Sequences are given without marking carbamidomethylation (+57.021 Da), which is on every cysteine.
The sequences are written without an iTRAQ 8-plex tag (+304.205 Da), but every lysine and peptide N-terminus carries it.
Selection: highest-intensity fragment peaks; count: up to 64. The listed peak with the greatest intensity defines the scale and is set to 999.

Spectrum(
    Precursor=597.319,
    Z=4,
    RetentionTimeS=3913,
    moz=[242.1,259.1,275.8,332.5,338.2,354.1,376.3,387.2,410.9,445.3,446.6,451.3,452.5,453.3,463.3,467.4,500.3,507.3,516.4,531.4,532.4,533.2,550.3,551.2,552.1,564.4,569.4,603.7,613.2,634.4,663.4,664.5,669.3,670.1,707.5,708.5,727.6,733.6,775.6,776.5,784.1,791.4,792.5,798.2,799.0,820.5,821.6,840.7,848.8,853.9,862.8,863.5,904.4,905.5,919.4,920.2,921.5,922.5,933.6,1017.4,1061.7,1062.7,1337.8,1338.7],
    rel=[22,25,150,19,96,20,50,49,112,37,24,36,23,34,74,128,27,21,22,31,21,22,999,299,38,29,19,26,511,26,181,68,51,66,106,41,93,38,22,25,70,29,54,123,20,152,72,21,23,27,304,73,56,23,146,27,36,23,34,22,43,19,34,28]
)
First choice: ASPFLLQYIQEEIPDYR (0.99)
Modifications: only the fixed ones; Bonds covered: 14 of 16; Protein match: Phosphoribosyl pyrophosphate synthase-associated protein 2 (Prpsap2, O08618); Location: 165-181; Measured neutral mass: 2385.247 Da; Stretches of unproven order: P3-F4, Y16-R17
Annotated peaks:
550.3,y4
613.2,b8++
862.8,b12++
551.2,y4 iso1
663.4,y5
820.5,b5
275.8,y4++
919.4,b13++
467.4,b6++
798.2,b11++
410.9,b5++
707.5,b4
338.2,y2
727.6,y11++
463.3,b2
821.6,b5 iso1
784.1,y12++
664.5,y5 iso1
904.4,y7-NH3
792.5,y6
376.3,b1
1061.7,b7
708.5,b4 iso1
733.6,b10++
445.3,b2-H2O
921.5,y7
453.3,y3
933.6,b6
1337.8,b9
1338.7,b9 iso1
922.5,y7 iso1
905.5,y7-NH3 iso1
1062.7,b7 iso1

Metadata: Sample species: Rattus rattus. Sample details: material: INS-1E insulinoma cells; strain: INS-1E. The proteins were cleaved with trypsin. The fragmentation method was CID, and the measurements were made on LTQ Orbitrap Velos. Fragments were measured at unit resolution, so match them within 0.5 m/z.